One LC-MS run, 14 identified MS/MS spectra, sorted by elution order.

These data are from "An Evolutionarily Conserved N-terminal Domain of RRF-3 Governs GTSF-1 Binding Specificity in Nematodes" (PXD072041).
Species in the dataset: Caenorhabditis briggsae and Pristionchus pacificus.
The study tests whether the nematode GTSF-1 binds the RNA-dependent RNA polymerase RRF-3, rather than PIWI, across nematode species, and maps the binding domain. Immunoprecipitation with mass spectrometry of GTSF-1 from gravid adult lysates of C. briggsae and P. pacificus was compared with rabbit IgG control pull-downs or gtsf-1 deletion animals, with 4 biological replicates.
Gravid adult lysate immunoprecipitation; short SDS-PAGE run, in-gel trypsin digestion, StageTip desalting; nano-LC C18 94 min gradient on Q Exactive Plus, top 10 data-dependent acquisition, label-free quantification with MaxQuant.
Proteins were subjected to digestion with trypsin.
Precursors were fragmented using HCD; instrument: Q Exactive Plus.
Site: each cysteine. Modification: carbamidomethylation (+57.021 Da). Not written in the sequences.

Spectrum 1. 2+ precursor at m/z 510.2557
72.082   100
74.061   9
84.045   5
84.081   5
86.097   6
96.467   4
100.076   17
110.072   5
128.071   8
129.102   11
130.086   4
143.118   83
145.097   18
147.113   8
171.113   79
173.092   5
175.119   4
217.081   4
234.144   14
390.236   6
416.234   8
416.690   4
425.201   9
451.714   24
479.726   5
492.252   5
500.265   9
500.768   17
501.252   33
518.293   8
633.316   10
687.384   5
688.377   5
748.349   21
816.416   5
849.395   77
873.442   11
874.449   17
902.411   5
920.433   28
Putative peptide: VATDDQGVSK
P(correct): 99%
Next best: -
Marked peaks: 147.113 y1, 234.144 y2, 390.236 y4, 518.293 y5, 633.316 y6, 748.349 y7, 849.395 y8, 425.201 y8(2+), 920.433 y9, 171.113 b2, 129.102 y1-H2O, 130.086 y1-NH3, 416.690 y8-NH3(2+), 451.714 y9-H2O(2+), 143.118 a2, 501.252 parent-H2O(2+), 145.097 internal AT-CO, 173.092 internal AT, 217.081 internal TD, 72.082 Imm-V, 74.061 Imm-T, 84.045 Imm-Q-NH3, 84.081 Imm-K-NH3

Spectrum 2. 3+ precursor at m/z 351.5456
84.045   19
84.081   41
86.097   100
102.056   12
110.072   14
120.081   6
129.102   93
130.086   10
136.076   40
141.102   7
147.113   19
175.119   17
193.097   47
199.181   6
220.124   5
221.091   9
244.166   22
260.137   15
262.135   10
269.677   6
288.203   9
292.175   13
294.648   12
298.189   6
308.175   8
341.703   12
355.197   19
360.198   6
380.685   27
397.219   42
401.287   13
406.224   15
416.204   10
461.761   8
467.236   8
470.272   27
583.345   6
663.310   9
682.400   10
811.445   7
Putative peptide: LKESGHLIR
P(correct): 99%
Next best: -
Marked peaks: 175.119 y1, 288.203 y2, 401.287 y3, 269.677 y4(2+), 298.189 y5(2+), 682.400 y6, 341.703 y6(2+), 811.445 y7, 406.224 y7(2+), 470.272 y8(2+), 397.219 y7-H2O(2+), 461.761 y8-NH3(2+), 84.045 Imm-E-H2O, 84.081 Imm-K-NH3, 86.097 Imm-L/I, 102.056 Imm-E, 110.072 Imm-H

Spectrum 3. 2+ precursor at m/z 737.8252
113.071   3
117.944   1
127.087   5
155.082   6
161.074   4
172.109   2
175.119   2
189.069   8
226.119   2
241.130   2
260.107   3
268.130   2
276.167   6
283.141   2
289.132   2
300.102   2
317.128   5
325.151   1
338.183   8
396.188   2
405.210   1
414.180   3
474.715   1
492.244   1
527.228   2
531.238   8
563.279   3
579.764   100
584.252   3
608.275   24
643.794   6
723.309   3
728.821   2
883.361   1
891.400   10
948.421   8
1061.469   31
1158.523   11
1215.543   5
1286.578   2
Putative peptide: GMAGPP(+15.99)GPACASETR
P(correct): 99%
Next best: -
Marked peaks: 175.119 y1, 276.167 y2, 405.210 y3, 492.244 y4, 563.279 y5, 723.309 y6, 891.400 y8, 948.421 y9, 474.715 y9(2+), 1061.469 y10, 531.238 y10(2+), 1158.523 y11, 579.764 y11(2+), 1215.543 y12, 608.275 y12(2+), 1286.578 y13, 643.794 y13(2+), 189.069 b2, 260.107 b3, 317.128 b4, 414.180 b5, 527.228 b6, 584.252 b7, 161.074 a2, 289.132 a4, 728.821 parent-H2O(2+), 127.087 internal GP-CO, 155.082 internal GP, 226.119 internal AGP, 268.130 internal GPP(+15.99), 325.151 internal GPP(+15.99)G

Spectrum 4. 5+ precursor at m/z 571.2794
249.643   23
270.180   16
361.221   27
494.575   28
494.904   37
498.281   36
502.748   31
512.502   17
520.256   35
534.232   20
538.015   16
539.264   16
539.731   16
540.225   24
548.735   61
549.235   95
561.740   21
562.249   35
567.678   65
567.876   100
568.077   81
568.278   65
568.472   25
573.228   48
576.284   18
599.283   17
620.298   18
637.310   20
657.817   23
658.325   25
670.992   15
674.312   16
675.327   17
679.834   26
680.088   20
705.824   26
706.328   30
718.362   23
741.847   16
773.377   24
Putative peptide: HGVFQHTHIAADKGDSFTGQGYHSVR
P(correct): 90%
Next best: -
Marked peaks: 361.221 y3, 498.281 y4, 249.643 y4(2+), 718.362 y6, 502.748 y9(2+), 576.284 y10(2+), 705.824 y13(2+), 599.283 y17(3+), 657.817 b12(2+), 520.256 b9-H2O(2+), 567.678 parent-H2O(5+), 567.876 parent-NH3(5+), 568.077 parent-NH3(5+) 13C, 568.278 parent-NH3(5+) 13C2, 658.325 b12(2+) 13C, 706.328 y13(2+) 13C

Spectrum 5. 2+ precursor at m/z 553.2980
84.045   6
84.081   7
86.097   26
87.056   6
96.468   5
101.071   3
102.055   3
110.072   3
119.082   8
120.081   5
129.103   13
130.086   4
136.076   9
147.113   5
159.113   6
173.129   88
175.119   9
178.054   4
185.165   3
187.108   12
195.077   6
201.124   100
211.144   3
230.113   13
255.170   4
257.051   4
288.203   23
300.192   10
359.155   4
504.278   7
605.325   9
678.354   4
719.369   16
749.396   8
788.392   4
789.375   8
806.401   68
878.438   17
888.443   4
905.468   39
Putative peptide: SLVSNTTDLR
P(correct): 99%
Next best: -
Marked peaks: 175.119 y1, 288.203 y2, 504.278 y4, 605.325 y5, 719.369 y6, 806.401 y7, 905.468 y8, 201.124 b2, 300.192 b3, 788.392 y7-H2O, 789.375 y7-NH3, 888.443 y8-NH3, 173.129 a2, 159.113 internal VS-CO, 187.108 internal VS, 86.097 Imm-L/I, 87.056 Imm-N

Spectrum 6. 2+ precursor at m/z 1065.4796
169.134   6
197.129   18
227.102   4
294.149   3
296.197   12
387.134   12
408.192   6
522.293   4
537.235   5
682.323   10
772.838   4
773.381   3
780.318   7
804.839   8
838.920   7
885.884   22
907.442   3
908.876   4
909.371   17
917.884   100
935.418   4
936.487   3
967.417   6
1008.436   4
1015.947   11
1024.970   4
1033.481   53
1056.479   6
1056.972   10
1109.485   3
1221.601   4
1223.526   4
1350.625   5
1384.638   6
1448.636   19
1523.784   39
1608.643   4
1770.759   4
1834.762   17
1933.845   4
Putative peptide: VPVPECPQNTVENEENM(+15.99)K
P(correct): 99%
Next best: -
Marked peaks: 294.149 y2, 408.192 y3, 537.235 y4, 780.318 y6, 909.371 y7, 1008.436 y8, 1109.485 y9, 1223.526 y10, 1448.636 y12, 804.839 y13(2+), 1834.762 y15, 917.884 y15(2+), 1933.845 y16, 967.417 y16(2+), 1015.947 y17(2+), 197.129 b2, 296.197 b3, 522.293 b5, 682.323 b6, 907.442 b8, 1221.601 b11, 1350.625 b12, 1384.638 y12-CH4SO, 772.838 y13-CH4SO(2+), 1770.759 y15-CH4SO, 885.884 y15-CH4SO(2+), 908.876 y15-H2O(2+), 935.418 y16-CH4SO(2+), 169.134 a2, 1033.481 parent-CH4SO(2+), 1056.479 parent-H2O(2+), 1056.972 parent-NH3(2+), 227.102 internal PE, 387.134 internal PEC

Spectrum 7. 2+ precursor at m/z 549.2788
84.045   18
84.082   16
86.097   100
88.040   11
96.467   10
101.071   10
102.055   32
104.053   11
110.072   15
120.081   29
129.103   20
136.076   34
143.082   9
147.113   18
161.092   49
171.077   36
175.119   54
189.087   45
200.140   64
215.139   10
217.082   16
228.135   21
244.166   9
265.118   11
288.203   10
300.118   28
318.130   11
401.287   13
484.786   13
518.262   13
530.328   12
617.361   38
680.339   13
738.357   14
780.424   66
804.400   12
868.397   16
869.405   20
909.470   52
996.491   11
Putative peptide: TSEYSELIR
P(correct): 99%
Next best: -
Marked peaks: 175.119 y1, 288.203 y2, 401.287 y3, 530.328 y4, 617.361 y5, 780.424 y6, 909.470 y7, 996.491 y8, 189.087 b2, 318.130 b3, 171.077 b2-H2O, 300.118 b3-H2O, 161.092 a2, 217.082 internal SE, 84.045 Imm-E-H2O, 86.097 Imm-L/I, 102.055 Imm-E, 136.076 Imm-Y

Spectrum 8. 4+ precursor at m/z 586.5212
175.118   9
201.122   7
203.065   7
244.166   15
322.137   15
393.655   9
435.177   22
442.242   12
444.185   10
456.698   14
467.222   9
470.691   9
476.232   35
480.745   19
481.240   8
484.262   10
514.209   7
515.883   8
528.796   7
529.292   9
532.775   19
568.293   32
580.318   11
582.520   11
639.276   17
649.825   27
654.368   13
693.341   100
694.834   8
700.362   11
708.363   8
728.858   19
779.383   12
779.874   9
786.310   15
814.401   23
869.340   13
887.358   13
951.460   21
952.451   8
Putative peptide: DSAHLDM(+15.99)TASYAIHCGIAHTR
P(correct): 99%
Next best: -
Marked peaks: 175.118 y1, 484.262 y4, 654.368 y6, 814.401 y7, 951.460 y8, 476.232 y8(2+), 532.775 y9(2+), 568.293 y10(2+), 649.825 y11(2+), 693.341 y12(2+), 728.858 y13(2+), 779.383 y14(2+), 203.065 b2, 639.276 b6, 786.310 b7, 393.655 b7(2+), 887.358 b8, 444.185 b8(2+), 580.318 y5-NH3, 467.222 y8-H2O(2+), 869.340 b8-H2O, 435.177 b8-H2O(2+), 470.691 b9-H2O(2+), 514.209 b10-H2O(2+), 322.137 internal ASY

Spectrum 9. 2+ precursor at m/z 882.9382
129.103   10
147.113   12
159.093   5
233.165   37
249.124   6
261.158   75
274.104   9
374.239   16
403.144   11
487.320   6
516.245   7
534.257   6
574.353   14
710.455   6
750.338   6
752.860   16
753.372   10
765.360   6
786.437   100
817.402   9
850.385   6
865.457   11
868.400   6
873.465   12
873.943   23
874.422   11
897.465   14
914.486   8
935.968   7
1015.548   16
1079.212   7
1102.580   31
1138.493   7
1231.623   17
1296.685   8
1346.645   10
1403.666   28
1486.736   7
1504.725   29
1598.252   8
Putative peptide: LFTGDESTQPDSLINK
P(correct): 99%
Next best: -
Marked peaks: 147.113 y1, 374.239 y3, 487.320 y4, 574.353 y5, 786.437 y7, 914.486 y8, 1015.548 y9, 1102.580 y10, 1231.623 y11, 1346.645 y12, 1403.666 y13, 752.860 y14(2+), 261.158 b2, 534.257 b5, 750.338 b7, 1504.725 b14, 129.103 y1-H2O, 897.465 y8-NH3, 817.402 y15-H2O(2+), 516.245 b5-H2O, 233.165 a2, 873.943 parent-H2O(2+), 874.422 parent-NH3(2+), 249.124 internal FT, 274.104 internal TGD, 403.144 internal TGDE

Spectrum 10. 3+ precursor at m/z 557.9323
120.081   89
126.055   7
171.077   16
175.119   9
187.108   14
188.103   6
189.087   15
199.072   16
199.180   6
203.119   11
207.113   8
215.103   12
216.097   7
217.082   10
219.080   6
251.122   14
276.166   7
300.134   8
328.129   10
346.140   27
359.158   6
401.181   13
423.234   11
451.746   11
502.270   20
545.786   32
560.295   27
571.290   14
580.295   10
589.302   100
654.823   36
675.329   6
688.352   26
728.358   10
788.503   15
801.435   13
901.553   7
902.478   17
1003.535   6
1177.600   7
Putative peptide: ESFMSSTTLQHFTR
P(correct): 99%
Next best: -
Marked peaks: 175.119 y1, 276.166 y2, 423.234 y3, 560.295 y4, 688.352 y5, 801.435 y6, 902.478 y7, 451.746 y7(2+), 1003.535 y8, 502.270 y8(2+), 545.786 y9(2+), 1177.600 y10, 589.302 y10(2+), 654.823 y11(2+), 728.358 y12(2+), 217.082 b2, 203.119 y3-H2O(2+), 580.295 y10-H2O(2+), 199.072 b2-H2O, 346.140 b3-H2O, 189.087 a2, 219.080 internal MS, 120.081 Imm-F

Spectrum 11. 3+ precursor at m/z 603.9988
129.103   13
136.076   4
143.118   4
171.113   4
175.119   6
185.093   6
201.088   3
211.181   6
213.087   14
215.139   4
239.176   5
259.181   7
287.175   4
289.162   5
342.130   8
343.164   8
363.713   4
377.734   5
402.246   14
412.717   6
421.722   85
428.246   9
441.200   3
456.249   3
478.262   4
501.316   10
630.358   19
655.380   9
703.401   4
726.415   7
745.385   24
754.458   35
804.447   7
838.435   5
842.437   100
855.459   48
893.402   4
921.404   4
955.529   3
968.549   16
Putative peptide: VKAENLAEIPDEVLNR
P(correct): 98%
Next best: -
Marked peaks: 175.119 y1, 289.162 y2, 402.246 y3, 501.316 y4, 630.358 y5, 745.385 y6, 842.437 y7, 421.722 y7(2+), 955.529 y8, 478.262 y8(2+), 655.380 b6, 726.415 b7, 363.713 b7(2+), 855.459 b8, 968.549 b9, 412.717 y7-H2O(2+), 838.435 b8-NH3, 185.093 internal PD-CO, 201.088 internal AE, 213.087 internal PD, 342.130 internal PDE, 441.200 internal PDEV, 456.249 internal EVLN

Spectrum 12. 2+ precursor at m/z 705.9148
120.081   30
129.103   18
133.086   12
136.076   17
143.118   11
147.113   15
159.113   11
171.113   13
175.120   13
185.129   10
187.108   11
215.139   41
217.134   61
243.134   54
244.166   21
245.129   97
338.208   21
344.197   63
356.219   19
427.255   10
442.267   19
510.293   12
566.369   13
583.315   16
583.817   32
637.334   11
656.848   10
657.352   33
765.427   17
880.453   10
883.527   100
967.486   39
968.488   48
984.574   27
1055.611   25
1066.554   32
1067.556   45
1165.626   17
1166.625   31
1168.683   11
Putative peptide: ELLATPGLVEQLK
P(correct): 90%
Next best: -
Marked peaks: 147.113 y1, 883.527 y8, 442.267 y8(2+), 984.574 y9, 1055.611 y10, 243.134 b2, 356.219 b3, 427.255 b4, 129.103 y1-H2O, 338.208 b3-H2O, 510.293 b5-H2O, 215.139 a2

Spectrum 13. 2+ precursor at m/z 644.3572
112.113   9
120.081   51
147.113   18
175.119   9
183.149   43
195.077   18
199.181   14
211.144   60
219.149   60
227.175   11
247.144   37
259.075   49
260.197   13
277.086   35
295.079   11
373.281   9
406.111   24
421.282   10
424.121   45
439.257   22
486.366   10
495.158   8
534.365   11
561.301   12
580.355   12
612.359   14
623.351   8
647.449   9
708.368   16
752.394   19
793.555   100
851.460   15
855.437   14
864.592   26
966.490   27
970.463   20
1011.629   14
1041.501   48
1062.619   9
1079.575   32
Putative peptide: (+42.01)-SM(+15.99)M(+15.99)APPIILLK
P(correct): 99%
Next best: -
Marked peaks: 147.113 y1, 260.197 y2, 373.281 y3, 486.366 y4, 793.555 y7, 864.592 y8, 1011.629 y9, 277.086 b2, 424.121 b3, 495.158 b4, 259.075 b2-H2O, 406.111 b3-H2O, 612.359 parent-CH4SO(2+), 421.282 internal PPII, 534.365 internal PPIIL, 647.449 internal PPIILL

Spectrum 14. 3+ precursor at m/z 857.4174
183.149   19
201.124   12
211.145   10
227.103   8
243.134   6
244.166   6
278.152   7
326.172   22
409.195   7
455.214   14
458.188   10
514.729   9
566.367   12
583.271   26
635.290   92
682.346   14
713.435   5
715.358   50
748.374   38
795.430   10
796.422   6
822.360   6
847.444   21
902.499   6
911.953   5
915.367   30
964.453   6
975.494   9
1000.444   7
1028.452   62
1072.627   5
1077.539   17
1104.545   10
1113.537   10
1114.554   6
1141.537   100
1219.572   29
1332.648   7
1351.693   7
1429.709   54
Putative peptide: FRDM(+15.99)DYALLPIDEQVIPEMMK
P(correct): 99%
Next best: -
Marked peaks: 278.152 y2, 409.195 y3, 635.290 y5, 748.374 y6, 847.444 y7, 975.494 y8, 1104.545 y9, 1219.572 y10, 1332.648 y11, 1429.709 y12, 715.358 y12(2+), 915.367 b7, 458.188 b7(2+), 1028.452 b8, 514.729 b8(2+), 1141.537 b9, 964.453 b8-CH4SO, 1077.539 b9-CH4SO, 1113.537 a9, 183.149 internal LP-CO, 211.145 internal LP, 227.103 internal PE, 326.172 internal PID, 455.214 internal PIDE, 583.271 internal PIDEQ, 682.346 internal PIDEQV